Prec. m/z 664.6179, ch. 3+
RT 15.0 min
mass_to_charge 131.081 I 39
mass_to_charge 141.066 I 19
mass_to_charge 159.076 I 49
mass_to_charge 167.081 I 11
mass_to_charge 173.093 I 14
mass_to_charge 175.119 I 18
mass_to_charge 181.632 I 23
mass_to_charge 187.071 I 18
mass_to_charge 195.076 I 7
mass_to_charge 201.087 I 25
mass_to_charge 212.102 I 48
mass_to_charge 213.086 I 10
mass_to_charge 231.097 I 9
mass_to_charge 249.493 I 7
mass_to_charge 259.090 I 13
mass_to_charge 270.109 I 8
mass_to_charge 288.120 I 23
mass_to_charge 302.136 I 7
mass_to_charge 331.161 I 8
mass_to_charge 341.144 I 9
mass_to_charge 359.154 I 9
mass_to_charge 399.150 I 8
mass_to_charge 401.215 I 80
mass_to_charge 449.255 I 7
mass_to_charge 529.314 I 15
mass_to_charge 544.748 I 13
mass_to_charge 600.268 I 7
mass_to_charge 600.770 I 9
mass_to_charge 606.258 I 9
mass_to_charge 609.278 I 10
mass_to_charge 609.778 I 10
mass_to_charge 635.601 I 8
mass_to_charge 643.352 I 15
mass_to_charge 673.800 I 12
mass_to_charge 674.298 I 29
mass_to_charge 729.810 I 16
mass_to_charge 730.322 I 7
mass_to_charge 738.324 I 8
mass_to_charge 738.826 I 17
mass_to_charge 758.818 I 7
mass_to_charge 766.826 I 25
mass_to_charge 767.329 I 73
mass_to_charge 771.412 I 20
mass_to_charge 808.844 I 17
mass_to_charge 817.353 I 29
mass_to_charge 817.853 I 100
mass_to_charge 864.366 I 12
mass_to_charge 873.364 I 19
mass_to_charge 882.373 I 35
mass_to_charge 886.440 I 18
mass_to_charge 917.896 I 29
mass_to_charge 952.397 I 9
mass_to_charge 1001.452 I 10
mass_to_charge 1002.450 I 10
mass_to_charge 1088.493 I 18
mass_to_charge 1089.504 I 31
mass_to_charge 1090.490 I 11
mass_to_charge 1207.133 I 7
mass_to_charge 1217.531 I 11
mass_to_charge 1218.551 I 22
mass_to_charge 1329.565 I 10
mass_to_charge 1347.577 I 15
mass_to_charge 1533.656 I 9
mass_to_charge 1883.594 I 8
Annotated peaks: 131.081 [a(2)]; 141.066 [b(2)-H2O]; 159.076 [b(2)]; 173.093 [int AE-CO]; 175.119 [y(1)]; 187.071 [int GE]; 201.087 [int AE]; 212.102 [b(3)-H2O]; 213.086 [int ET-H2O]; 231.097 [int ET]; 259.090 [int EE]; 270.109 [int SAE-H2O]; 288.120 [int SAE]; 302.136 [int AET]; 331.161 [a(4)]; 341.144 [b(4)-H2O]; 359.154 [b(4)]; 401.215 [y(3)]; 529.314 [y(4)]; 544.748 [y(9)++]; 600.268 [y(10)-H2O++]; 600.770 [y(10)-NH3++]; 609.278 [y(10)++]; 609.778 [y(10)++ isotope]; 643.352 [y(5)]; 673.800 [y(11)++]; 729.810 [y(12)-NH3++]; 738.324 [y(12)++]; 766.826 [y(13)++]; 771.412 [y(6)]; 808.844 [y(14)-NH3++]; 817.353 [y(14)++]; 873.364 [y(15)-NH3++]; 886.440 [y(7)]; 952.397 [y(17)-NH3++]; 1001.452 [y(8)]; 1002.450 [y(8) isotope]; 1088.493 [y(9)]; 1217.531 [y(10)]; 1329.565 [y(11)-NH3]
Proposed peptides:
  ASAETGEEESDDQNKPER [99%]
Modified residues: none; Formula: C77H122N24O38; Calculated monoisotopic mass: 1990.8352 Da; Precursor error: -1.7 ppm; Explained intensity: 59%; Bonds covered: 14 of 17; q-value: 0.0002; Order not shown by the fragments: A1-S2, A3-E4, P16-E17

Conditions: Source organism: Arabidopsis thaliana. Conditions of this sample: genotype: DCS3 overexpression (HA tag); treatment: immunoprecipitation bait DCS3 (HA tag). The proteins had been digested by trypsin. These are HCD spectra acquired on Orbitrap Fusion.